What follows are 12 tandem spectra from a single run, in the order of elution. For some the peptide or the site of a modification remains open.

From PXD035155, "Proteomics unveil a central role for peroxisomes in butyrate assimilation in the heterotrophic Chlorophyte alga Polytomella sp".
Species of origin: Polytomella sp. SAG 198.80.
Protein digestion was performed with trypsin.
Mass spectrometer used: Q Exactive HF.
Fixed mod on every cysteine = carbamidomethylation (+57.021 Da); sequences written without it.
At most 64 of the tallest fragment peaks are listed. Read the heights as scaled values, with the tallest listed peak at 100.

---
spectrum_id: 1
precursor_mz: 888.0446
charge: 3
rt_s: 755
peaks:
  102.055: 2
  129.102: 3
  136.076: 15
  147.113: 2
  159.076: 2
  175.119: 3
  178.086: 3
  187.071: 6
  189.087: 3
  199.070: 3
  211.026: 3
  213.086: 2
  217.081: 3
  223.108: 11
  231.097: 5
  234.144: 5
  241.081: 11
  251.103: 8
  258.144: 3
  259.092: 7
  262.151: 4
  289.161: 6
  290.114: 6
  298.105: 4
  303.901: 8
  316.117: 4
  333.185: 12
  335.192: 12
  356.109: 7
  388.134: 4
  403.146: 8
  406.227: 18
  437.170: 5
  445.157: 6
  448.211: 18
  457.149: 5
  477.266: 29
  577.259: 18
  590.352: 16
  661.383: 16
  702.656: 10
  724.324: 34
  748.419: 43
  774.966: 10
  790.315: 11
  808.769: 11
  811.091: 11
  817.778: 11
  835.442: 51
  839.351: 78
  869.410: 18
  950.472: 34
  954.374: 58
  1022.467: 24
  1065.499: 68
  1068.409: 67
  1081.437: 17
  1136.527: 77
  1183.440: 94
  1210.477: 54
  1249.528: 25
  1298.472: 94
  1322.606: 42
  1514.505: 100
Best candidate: YSGEEEEKEEEGEADDSSALAATSK isolated at M+1 99%
Cleavages seen: 18 of 24 | Precursor neutral mass: 2661.112 Da (M+1 peak)
Assigned peaks:
147.113  y1 +K
234.144  y2 +S
335.192  y3 +T
406.227  y4 +A
477.266  y5 +A
590.352  y6 +L
661.383  y7 +A
748.419  y8 +S
835.442  y9 +S
950.472  y10 +D
1065.499  y11 +D
1136.527  y12 +A
1322.606  y14 +GE
1249.528  y24++
251.103  b2 +YS
437.170  b4 +GE
1081.437  b9
1210.477  b10 +E
129.102  y1-H2O
290.114  b3-H2O
790.315  b14-NH3++
223.108  a2
159.076  internal SA
187.071  internal GE
189.087  internal TS
231.097  internal EE-CO
241.081  internal EE-H2O
258.144  internal EK
259.092  internal EE
388.134  internal EEE
403.146  internal SGEE
445.157  internal GEEE
102.055  imm E
136.076  imm Y

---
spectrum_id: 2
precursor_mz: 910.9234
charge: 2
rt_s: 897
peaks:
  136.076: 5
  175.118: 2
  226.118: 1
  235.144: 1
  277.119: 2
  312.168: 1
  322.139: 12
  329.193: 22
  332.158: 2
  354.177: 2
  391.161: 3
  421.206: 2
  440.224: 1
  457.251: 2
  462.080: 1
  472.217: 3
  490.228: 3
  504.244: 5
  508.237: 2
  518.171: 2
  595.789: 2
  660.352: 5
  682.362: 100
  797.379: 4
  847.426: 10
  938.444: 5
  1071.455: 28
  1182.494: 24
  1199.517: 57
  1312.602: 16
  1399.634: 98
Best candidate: SAYVSIQCNDPQQPGR isolated at M+1 99%
Cleavages seen: 10 of 15 | Precursor neutral mass: 1819.832 Da (M+1 peak)
Assigned peaks:
175.118  y1 +R
329.193  y3 +PG
457.251  y4 +Q
682.362  y6 +PQ
797.379  y7 +D
1071.455  y9 +CN
1199.517  y10 +Q
1312.602  y11 +I
1399.634  y12 +S
322.139  b3 +SAY
421.206  b4 +V
508.237  b5 +S
312.168  y3-NH3
440.224  y4-NH3
1182.494  y10-NH3
490.228  b5-H2O
226.118  internal PQ
354.177  internal PQQ
136.076  imm Y

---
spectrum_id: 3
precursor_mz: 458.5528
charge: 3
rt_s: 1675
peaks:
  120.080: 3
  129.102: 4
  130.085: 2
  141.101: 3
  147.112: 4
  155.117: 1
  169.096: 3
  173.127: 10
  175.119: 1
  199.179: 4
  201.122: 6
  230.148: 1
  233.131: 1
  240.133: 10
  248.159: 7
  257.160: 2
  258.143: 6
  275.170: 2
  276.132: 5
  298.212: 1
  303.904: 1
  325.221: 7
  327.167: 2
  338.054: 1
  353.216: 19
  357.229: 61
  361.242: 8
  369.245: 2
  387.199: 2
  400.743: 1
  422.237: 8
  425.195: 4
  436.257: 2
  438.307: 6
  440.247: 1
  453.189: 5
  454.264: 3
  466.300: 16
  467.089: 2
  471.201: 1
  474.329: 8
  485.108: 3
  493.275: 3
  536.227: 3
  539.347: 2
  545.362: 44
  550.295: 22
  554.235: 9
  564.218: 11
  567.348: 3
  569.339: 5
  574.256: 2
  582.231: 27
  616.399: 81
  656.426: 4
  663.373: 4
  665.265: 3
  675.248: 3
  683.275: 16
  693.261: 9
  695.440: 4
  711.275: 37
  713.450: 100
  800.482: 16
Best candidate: LLTDDEIGAFQK with an aluminium ion in place of three protons (+23.958 Da); the site is not settled 90%
Precursor neutral mass: 1372.637 Da
Assigned peaks:
147.112  y1 +K
275.170  y2 +Q
422.237  y3 +F
493.275  y4 +A
550.295  y5 +G
663.373  y6 +I
582.231  b5
711.275  b6 +E
129.102  y1-H2O
130.085  y1-NH3
257.160  y2-H2O
258.143  y2-NH3
564.218  b5-H2O
693.261  b6-H2O
199.179  a2
554.235  a5
683.275  a6
276.132  internal GAF
485.108  internal TD(al)DE
120.080  imm F

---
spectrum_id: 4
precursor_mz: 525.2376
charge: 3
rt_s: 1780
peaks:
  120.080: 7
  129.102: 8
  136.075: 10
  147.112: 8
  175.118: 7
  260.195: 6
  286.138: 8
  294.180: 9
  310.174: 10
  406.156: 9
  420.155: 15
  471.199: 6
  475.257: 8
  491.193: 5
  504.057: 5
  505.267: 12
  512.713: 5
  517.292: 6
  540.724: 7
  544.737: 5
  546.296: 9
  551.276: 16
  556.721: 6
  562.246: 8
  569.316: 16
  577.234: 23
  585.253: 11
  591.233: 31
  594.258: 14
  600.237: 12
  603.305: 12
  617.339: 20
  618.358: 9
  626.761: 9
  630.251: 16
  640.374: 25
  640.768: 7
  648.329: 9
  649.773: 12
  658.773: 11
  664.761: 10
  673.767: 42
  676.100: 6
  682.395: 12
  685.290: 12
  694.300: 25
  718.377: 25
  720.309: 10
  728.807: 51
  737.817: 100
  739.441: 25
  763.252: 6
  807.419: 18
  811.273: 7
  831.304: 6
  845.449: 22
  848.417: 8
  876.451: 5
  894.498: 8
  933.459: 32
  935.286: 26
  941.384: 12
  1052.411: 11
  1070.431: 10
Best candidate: VSAEVEGEALGAEFK, carrying a calcium ion in place of two protons (+37.947 Da) at an undetermined site 90%
Precursor neutral mass: 1572.691 Da
Assigned peaks:
147.112  y1 +K
294.180  y2 +F
551.276  y5 +GAE
594.258  y11++
694.300  y13++ +AE
737.817  y14++ +S
129.102  y1-H2O
718.377  y7-NH3
471.199  y9-H2O++
1070.431  y10-H2O
585.253  y11-H2O++
649.773  y12-H2O++
685.290  y13-H2O++
728.807  y14-H2O++
286.138  internal VEG
120.080  imm F

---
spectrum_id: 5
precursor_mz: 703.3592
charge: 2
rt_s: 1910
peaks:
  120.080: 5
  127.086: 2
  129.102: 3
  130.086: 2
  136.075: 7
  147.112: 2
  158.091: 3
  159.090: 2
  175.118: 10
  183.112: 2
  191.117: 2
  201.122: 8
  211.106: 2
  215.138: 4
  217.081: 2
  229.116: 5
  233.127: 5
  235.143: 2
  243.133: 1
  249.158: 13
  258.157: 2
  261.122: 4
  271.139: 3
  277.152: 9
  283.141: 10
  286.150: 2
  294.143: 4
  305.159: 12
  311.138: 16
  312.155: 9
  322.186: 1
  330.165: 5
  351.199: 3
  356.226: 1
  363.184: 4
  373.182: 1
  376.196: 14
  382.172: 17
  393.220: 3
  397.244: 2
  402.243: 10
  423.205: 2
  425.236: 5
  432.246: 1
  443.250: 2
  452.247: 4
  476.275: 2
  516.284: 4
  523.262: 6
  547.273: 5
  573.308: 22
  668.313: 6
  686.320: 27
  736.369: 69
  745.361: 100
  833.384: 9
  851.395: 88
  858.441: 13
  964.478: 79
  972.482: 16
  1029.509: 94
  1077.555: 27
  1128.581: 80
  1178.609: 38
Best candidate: IYVGNLPMDVQR isolated at M+1 99%
Cleavages seen: 7 of 11 | Precursor neutral mass: 1404.704 Da (M+1 peak)
Assigned peaks:
175.118  y1 +R
402.243  y3 +VQ
745.361  y6 +PMD
373.182  y6++
858.441  y7 +L
972.482  y8 +N
1029.509  y9 +G
1128.581  y10 +V
277.152  b2 +IY
158.091  y1-NH3
286.150  y2-NH3
249.158  a2
271.139  internal VGN
136.075  imm Y

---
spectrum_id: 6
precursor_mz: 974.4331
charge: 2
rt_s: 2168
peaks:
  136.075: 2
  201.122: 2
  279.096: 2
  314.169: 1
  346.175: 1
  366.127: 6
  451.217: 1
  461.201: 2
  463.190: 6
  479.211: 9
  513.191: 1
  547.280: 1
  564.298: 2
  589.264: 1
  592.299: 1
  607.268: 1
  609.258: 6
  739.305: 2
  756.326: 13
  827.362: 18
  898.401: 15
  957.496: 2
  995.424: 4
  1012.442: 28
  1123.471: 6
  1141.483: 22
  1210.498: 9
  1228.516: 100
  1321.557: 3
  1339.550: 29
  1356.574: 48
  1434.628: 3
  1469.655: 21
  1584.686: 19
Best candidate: LSYDLQSENAAFEW(diox)SR 85%
Cleavages seen: 11 of 15 | Precursor neutral mass: 1946.852 Da
Assigned peaks:
609.258  y4
756.326  y5 +F
827.362  y6 +A
898.401  y7 +A
1012.442  y8 +N
1141.483  y9 +E
1228.516  y10 +S
1356.574  y11 +Q
1469.655  y12 +L
1584.686  y13 +D
201.122  b2 +LS
479.211  b4 +YD
592.299  b5 +L
463.190  y3-NH3
739.305  y5-NH3
995.424  y8-NH3
1123.471  y9-H2O
1210.498  y10-H2O
1339.550  y11-NH3
346.175  b3-H2O
461.201  b4-H2O
451.217  a4
564.298  a5
279.096  internal YD
366.127  internal SYD
136.075  imm Y

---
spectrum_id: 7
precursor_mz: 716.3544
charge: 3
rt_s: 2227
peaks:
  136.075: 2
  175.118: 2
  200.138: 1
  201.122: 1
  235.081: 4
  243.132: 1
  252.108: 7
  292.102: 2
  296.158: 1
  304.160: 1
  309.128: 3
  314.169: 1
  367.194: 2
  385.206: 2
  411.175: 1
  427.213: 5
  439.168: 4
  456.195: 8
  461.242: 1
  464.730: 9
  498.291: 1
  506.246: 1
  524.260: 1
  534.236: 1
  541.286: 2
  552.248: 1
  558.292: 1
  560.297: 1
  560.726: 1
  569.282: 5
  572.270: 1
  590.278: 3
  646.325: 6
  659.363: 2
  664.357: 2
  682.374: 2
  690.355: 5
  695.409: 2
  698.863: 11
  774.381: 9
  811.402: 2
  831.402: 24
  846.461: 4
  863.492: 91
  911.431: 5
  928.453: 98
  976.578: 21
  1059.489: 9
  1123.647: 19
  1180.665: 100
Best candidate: ELAALPTVEYMPGGAGQNTAR isolated at M+1 99%
Cleavages seen: 11 of 20 | Precursor neutral mass: 2146.041 Da (M+1 peak)
Assigned peaks:
175.118  y1 +R
461.242  y4 +NTA
646.325  y6 +GQ
774.381  y8 +GA
831.402  y9 +G
928.453  y10 +P
464.730  y10++
1059.489  y11 +M
243.132  b2 +EL
314.169  b3 +A
385.206  b4 +A
498.291  b5 +L
572.270  y5-NH3
911.431  y10-NH3
296.158  b3-H2O
367.194  b4-H2O
427.213  internal PTVE
590.278  internal PTVEY
136.075  imm Y

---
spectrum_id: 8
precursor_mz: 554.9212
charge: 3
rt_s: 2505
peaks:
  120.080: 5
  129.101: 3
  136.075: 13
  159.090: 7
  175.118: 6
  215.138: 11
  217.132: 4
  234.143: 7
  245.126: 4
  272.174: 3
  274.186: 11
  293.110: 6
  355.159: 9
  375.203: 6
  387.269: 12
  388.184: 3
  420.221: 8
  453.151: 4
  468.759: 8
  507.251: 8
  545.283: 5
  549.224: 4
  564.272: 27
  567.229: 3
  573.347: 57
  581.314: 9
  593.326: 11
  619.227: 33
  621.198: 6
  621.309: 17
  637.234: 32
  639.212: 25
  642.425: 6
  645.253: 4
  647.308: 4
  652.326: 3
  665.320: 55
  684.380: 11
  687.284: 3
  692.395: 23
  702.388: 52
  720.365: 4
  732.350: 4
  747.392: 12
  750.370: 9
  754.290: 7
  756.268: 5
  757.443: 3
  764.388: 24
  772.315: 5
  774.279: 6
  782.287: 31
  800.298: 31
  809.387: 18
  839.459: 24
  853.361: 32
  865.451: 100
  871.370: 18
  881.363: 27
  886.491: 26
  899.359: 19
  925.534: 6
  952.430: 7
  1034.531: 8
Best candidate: EGDVVDYVVTGSWSK + a sodium ion in place of a proton (+21.982 Da) (site open) 90%
Precursor neutral mass: 1661.742 Da
Assigned peaks:
234.143  y2 +SK
420.221  y3 +W
507.251  y4 +S
564.272  y5 +G
665.320  y6 +T
764.388  y7 +V
637.234  b6
800.298  b7 +Y
899.359  b8 +V
129.101  y1-H2O
245.126  y4-H2O++
647.308  y6-H2O
619.227  b6-H2O
782.287  b7-H2O
881.363  b8-H2O
871.370  a8
136.075  imm Y
159.090  imm W

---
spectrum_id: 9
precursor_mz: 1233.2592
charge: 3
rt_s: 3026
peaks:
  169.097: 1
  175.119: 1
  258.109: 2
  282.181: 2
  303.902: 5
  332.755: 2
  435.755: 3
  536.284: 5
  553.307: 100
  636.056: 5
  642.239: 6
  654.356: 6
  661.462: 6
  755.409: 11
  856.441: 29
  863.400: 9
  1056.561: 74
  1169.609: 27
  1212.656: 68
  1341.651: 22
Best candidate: VVFSYDEFEQETPAIVEGGEQEGVSITTTPPSPR isolated at M+2 55%
Precursor neutral mass: 3696.756 Da (M+2 peak)
Assigned peaks:
175.119  y1 +R
553.307  y5
654.356  y6 +T
755.409  y7 +T
856.441  y8 +T
1056.561  y10 +SI
1212.656  y12 +GV
536.284  y5-NH3
169.097  internal PA
258.109  internal EQ
282.181  internal PAI

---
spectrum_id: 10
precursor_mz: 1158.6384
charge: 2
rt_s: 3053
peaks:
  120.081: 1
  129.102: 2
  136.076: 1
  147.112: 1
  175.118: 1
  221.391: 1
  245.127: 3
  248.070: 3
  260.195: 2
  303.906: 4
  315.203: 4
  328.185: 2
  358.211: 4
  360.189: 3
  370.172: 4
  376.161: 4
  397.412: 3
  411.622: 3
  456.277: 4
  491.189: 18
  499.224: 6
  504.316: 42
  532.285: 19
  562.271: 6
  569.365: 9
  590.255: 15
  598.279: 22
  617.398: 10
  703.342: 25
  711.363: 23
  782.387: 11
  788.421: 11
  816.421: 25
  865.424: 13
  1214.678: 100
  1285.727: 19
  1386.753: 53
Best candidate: SCKDVLIITAPGSGAEVIPFLK isolated at M+1 99%
Cleavages seen: 13 of 21 | Precursor neutral mass: 2315.262 Da (M+1 peak)
Assigned peaks:
147.112  y1 +K
260.195  y2 +L
504.316  y4 +PF
617.398  y5 +I
1214.678  y12
1285.727  y13 +A
1386.753  y14 +T
248.070  b2 +SC
376.161  b3 +K
491.189  b4 +D
590.255  b5 +V
703.342  b6 +L
816.421  b7 +I
129.102  y1-H2O
245.127  internal PF
328.185  internal DVL
358.211  internal IPF
370.172  internal PGSGA
456.277  internal KDVL
120.081  imm F

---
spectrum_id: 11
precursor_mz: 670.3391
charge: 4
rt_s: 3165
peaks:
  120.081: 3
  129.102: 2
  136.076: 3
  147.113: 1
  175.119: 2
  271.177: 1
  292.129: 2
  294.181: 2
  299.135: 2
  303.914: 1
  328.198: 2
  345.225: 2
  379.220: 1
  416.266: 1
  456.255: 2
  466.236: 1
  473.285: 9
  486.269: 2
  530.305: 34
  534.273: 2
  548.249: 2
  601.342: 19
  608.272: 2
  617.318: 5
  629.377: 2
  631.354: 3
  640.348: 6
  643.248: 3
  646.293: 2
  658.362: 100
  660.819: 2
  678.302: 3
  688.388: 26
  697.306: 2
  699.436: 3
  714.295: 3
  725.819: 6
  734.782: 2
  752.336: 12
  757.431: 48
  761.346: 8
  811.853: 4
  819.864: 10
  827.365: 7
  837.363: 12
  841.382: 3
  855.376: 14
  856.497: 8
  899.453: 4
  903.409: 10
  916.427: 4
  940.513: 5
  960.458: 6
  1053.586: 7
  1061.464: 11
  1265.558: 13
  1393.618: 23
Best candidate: STQGAYQFIDHQFDAIVVGAGGAGLR 90%
Cleavages seen: 12 of 25 | Precursor neutral mass: 2677.327 Da | Specificity: one end was not made by the enzyme
Assigned peaks:
175.119  y1 +R
345.225  y3 +GL
416.266  y4 +A
473.285  y5 +G
530.305  y6 +G
601.342  y7 +A
658.362  y8 +G
757.431  y9 +V
379.220  y9++
856.497  y10 +V
608.272  b6
819.864  b14++
855.376  b15++ +A
271.177  y2-NH3
328.198  y3-NH3
456.255  y5-NH3
299.135  b3-H2O
903.409  b16-NH3++
292.129  internal YQ
120.081  imm F
136.076  imm Y

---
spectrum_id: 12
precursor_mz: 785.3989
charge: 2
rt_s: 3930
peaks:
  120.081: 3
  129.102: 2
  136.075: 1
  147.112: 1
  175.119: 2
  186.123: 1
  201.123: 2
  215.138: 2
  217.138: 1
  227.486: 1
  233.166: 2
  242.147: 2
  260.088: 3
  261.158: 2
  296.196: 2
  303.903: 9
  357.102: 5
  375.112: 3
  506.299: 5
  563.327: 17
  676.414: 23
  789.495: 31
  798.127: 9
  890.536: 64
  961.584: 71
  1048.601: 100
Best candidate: N(deam)GSDFSATILGALFR 90%
Cleavages seen: 10 of 14 | Precursor neutral mass: 1568.783 Da
Assigned peaks:
175.119  y1 +R
506.299  y4 +ALF
563.327  y5 +G
676.414  y6 +L
789.495  y7 +I
890.536  y8 +T
961.584  y9 +A
1048.601  y10 +S
260.088  b3 +N(deam)GS
375.112  b4 +D
357.102  b4-H2O
215.138  internal TI
233.166  internal LF-CO
242.147  internal LGA
261.158  internal LF
120.081  imm F